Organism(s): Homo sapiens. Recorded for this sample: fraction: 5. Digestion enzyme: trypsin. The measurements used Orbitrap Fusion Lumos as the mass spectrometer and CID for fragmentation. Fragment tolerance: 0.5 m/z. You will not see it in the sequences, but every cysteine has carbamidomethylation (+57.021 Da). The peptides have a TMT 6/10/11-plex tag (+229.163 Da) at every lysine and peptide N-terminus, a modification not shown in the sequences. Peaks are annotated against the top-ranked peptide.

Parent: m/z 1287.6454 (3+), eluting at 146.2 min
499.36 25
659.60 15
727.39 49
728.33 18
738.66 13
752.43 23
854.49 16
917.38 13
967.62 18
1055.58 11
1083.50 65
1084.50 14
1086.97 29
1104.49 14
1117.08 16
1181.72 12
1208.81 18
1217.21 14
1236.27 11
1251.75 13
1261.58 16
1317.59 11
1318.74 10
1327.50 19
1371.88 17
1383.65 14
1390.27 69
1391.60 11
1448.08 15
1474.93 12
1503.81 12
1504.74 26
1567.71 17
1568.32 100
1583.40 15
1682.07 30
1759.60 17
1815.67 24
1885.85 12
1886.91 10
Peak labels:
y5	499.36
y8 +NLQ	854.49
y9 +L	967.62
y11 +LQ	1208.81
y12 +Y	1371.88
y25(2+)	1474.93
y27(2+) +GE	1567.71
y31(2+)	1759.60
b5	727.39
b9	1083.50
b11 +PH	1317.59
b11(2+)	659.60
b12 +W	1503.81
b12(2+)	752.43
b18(2+)	1117.08
b19(2+) +E	1181.72
b21(2+) +QY	1327.50
b22(2+) +L	1383.65
b23(2+) +Q	1448.08
b27(2+)	1682.07
b30(2+) +PAV	1815.67
a9	1055.58
b5 iso1	728.33
b9 iso1	1084.50
b11 iso1	1318.74
Suggested sequence: NGNPN[Deamidated]GEGLPHWPLFDQEEQYLQLNLQPAVGR
Estimated confidence: moderate, 80%
Not ruled out: N[Deamidated]GNPNGEGLPHWPLFDQEEQYLQLNLQPAVGR, very weak, 15%
The doubt is over which residue is modified.
Taxon: Homo sapiens